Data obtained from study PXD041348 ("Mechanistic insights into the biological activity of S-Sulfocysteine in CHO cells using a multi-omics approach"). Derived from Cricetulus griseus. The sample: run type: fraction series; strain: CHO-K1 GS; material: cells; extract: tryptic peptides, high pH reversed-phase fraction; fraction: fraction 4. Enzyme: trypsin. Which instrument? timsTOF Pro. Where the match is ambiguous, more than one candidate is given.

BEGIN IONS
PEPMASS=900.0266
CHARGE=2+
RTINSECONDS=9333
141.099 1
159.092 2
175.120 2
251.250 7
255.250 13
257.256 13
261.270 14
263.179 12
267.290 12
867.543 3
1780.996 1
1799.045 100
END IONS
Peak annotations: 175.120 y1 +R, 867.543 y8, 1799.045 prec, 159.092 immonium W
Leading candidate: (+304.21)-LAAAWDALIVQPAR
Probability: 60%
Measured neutral mass: 1798.039 Da